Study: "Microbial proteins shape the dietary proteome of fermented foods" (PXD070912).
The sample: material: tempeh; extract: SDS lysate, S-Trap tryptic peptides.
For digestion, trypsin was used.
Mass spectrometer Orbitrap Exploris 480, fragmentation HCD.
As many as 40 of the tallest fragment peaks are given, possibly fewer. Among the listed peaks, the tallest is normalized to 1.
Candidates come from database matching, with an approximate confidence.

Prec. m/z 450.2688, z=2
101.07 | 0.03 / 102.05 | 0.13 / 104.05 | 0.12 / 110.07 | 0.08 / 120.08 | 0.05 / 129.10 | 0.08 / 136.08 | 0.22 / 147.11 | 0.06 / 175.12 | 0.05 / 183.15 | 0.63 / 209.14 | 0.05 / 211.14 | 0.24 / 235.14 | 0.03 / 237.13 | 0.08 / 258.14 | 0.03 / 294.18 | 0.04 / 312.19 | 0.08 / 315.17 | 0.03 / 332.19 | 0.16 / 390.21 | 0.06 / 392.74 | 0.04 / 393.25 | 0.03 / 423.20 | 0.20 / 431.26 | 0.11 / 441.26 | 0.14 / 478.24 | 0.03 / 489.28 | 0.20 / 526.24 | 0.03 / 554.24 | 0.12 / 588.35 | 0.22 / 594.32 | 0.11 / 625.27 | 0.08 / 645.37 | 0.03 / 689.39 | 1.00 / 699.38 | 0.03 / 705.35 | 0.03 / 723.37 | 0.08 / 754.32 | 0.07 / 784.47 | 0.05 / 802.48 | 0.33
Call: PLTVVQSR
Confidence in the match: secure, 99%
Theoretical neutral mass: 898.5236 Da; Mass error: -0.6 ppm; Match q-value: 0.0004; Precursor neutral mass: 898.523 Da; Specificity: one end was not made by the enzyme; Order taken from the database: Q6-S7
Fragment annotation: 175.12 -> y1, 390.21 -> y3, 489.28 -> y4, 588.35 -> y5, 689.39 -> y6, 802.48 -> y7, 211.14 -> b2, 312.19 -> b3, 784.47 -> y7-H2O, 392.74 -> y7-H2O++, 294.18 -> b3-H2O, 393.25 -> b4-H2O, 183.15 -> a2, 441.26 -> parent-H2O++, 315.17 -> internal VQS, 101.07 -> imm Q